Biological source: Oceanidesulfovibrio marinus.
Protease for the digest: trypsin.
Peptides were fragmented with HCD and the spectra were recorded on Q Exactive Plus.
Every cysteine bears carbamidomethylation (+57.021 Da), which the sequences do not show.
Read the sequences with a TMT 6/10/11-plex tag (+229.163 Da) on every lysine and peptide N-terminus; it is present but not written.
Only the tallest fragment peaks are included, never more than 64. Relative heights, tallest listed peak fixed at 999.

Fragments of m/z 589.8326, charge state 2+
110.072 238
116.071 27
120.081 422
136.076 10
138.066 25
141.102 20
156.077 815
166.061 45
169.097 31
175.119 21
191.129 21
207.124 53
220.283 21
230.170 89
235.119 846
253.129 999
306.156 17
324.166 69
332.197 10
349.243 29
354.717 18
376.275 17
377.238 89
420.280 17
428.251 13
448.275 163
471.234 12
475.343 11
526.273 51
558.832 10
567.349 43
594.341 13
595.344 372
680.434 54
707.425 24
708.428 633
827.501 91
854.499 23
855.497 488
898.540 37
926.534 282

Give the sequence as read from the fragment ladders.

The 2+ precursor ion, m/z 589.8326, has neutral mass 1177.651 Da.

Beginning at water plus a proton (19.018), read the y ions from the C-terminus:
y1 156.077: +137.059 = H
y2 253.129: +97.052 = P
y3 324.166: +71.037 = A
y4 471.234: +147.068 = F
Interval from the last y ion to the full peptide (MH+): 707.42 = a gap, left open

Start at 1.007 (a proton) and follow the b series from the N-terminus:
b1 377.238: +376.231 = F with the terminal +229.16
b2 448.275: +71.037 = A
b3 595.344: +147.069 = F
b4 708.428: +113.084 = L/I
b5 855.497: +147.069 = F
b6 926.534: +71.037 = A
Step from the final b ion to the whole peptide (MH+ - H2O): 234.11 = possibly A + Y, or F + S, or H + P

Match: FAFLFAPH, calculated mass 1177.649 Da. Telling L from I takes more than these masses.

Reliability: 99%
What each peak is: immonium H 110.072, immonium F 120.081, y1-H2O 138.066, internal-AP-CO 141.102, y1 156.077, internal-AP 169.097, whole tag 230.170, y2-H2O 235.119, y2 253.129, y3-H2O 306.156, y3 324.166, internal-AFL 332.197, a1 349.243, b1 377.238, a2 420.280, b2 448.275, y4 471.234, a3 567.349, b3 595.344, a4 680.434, b4 708.428, a5 827.501, b5 855.497, a6 898.540, b6 926.534